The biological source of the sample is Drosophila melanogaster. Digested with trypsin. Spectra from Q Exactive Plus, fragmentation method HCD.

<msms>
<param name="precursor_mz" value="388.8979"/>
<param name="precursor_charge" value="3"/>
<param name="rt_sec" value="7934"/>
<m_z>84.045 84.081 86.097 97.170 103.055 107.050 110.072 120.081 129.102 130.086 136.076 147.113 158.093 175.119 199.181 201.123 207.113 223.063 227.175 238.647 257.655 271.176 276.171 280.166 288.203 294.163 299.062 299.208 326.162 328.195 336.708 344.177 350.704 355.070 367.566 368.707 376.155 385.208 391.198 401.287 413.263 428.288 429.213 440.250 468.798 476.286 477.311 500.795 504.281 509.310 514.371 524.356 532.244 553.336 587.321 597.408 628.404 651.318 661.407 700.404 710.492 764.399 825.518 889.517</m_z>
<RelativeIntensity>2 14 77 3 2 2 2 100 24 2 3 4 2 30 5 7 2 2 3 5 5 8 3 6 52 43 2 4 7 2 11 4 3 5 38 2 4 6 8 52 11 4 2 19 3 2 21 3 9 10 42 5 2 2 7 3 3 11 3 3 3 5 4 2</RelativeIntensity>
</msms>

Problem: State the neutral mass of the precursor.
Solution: It is 1163.672 Da, since (m/z − 1.00728) × 3 gives that value.

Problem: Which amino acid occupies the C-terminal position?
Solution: R, arginine.

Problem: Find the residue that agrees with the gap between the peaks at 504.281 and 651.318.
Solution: Observed difference: 147.037. Matching residue: methionine (M) with oxidation. Residue mass: 147.035.

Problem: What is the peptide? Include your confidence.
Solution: FKDIM[+15.9949]LLIR (confident)

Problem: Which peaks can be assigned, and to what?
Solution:
* 84.081 = imm K-NH3
* 86.097 = imm L/I
* 120.081 = imm F
* 158.093 = y1-NH3
* 175.119 = y1
* 199.181 = int(LL-CO)
* 227.175 = int(LL)
* 271.176 = y2-NH3
* 276.171 = b2
* 288.203 = y2
* 326.162 = b5++
* 367.566 = precursor-CH4SO+++
* 376.155 = int(DIM[+15.9949])
* 391.198 = b3
* 401.287 = y3
* 476.286 = a4
* 477.311 = y8-CH4SO++
* 500.795 = y8-NH3++
* 504.281 = b4
* 509.310 = y8++
* 514.371 = y4
* 587.321 = b5-CH4SO
* 597.408 = y5-CH4SO
* 651.318 = b5
* 661.407 = y5
* 700.404 = b6-CH4SO
* 710.492 = y6-CH4SO
* 764.399 = b6
* 825.518 = y7-CH4SO
* 889.517 = y7